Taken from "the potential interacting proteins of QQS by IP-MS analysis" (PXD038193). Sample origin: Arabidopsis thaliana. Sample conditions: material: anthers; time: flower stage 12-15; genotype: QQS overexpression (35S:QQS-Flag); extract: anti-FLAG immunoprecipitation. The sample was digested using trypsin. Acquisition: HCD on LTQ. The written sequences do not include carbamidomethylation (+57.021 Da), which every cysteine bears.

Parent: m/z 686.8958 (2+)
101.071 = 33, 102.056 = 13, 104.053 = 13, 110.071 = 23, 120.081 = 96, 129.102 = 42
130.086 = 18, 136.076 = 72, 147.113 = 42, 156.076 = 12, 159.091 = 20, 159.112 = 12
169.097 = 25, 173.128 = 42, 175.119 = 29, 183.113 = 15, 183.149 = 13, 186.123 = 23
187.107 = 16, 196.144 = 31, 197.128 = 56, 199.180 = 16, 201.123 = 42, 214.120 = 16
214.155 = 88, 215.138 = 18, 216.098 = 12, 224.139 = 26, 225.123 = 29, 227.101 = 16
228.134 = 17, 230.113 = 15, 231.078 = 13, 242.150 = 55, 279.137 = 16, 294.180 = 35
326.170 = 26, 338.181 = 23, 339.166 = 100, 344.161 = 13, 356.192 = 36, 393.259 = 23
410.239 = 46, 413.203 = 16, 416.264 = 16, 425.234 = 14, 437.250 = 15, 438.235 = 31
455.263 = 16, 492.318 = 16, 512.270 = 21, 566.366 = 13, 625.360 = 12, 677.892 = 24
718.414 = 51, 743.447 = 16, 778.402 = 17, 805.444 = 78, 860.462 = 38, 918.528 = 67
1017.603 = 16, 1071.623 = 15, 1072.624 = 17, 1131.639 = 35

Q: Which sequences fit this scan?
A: QLNVISPEVVFK
Match probability: 0.99

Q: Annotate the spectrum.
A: a1+ = 101.071, imm(E) = 102.056, imm(F) = 120.081, y1-H2O+ = 129.102, y1-NH3+ = 130.086, y1+ = 147.113, IS-CO internal = 173.128, IS-H2O internal = 183.113, NV-CO internal = 186.123, IS internal = 201.123, NV internal = 214.120, a2+ = 214.155, b2-H2O+ = 224.139, b2-NH3+ = 225.123, PE internal = 227.101, LN internal = 228.134, b2+ = 242.150, y2+ = 294.180, PEV internal = 326.170, b3-H2O+ = 338.181, b3-NH3+ = 339.166, b3+ = 356.192, SPEV internal = 413.203, b4-H2O+ = 437.250, b4-NH3+ = 438.235, b4+ = 455.263, y4+ = 492.318, parent-H2O++ = 677.892, y6+ = 718.414, y7+ = 805.444, y8+ = 918.528, y9+ = 1017.603, y10+ = 1131.639